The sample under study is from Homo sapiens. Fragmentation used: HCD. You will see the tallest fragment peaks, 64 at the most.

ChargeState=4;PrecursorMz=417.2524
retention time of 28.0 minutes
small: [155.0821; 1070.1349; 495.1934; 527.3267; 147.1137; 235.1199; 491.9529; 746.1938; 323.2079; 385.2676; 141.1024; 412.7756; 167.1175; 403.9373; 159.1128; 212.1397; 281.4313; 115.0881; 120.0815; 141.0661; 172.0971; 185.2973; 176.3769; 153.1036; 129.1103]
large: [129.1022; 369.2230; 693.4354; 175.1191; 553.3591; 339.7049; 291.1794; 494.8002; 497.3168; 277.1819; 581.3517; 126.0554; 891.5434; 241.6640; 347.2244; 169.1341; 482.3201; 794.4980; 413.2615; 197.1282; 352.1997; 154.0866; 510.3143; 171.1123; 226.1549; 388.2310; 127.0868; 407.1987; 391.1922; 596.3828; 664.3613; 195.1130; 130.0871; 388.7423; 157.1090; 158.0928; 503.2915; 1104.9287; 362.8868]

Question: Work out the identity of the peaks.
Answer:
internal GP-CO	127.09
internal GP	155.08
y1-H2O	157.11
y1-NH3	158.09
internal PP-CO	167.12
internal PV-CO	169.13
y1	175.12
internal PP	195.11
internal PV	197.13
internal KP	226.15
b6 2+	291.18
internal KPP	323.21
b7 2+	339.70
y6 2+	347.22
y3-NH3	352.20
y3	369.22
b8 2+	388.23
y7-H2O 2+	388.74
a5	482.32
y9 2+	494.80
y4	497.32
b5	510.31
a6	553.36
b6	581.35
y5	596.38
y6	693.44
y7	794.50
y8	891.54

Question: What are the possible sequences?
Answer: RKGPAAPPPTPVKPPR
ID confidence: confident

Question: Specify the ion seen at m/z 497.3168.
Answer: What appears at m/z 497.3168 is y4, namely the last 4 residues (KPPR), charge 1+.

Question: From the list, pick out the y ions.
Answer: y1, y3, y4, y5, y6, y7, y8 and y9.

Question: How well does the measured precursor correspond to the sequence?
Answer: Against the calculated m/z of 417.2532, the error is -2.0 ppm.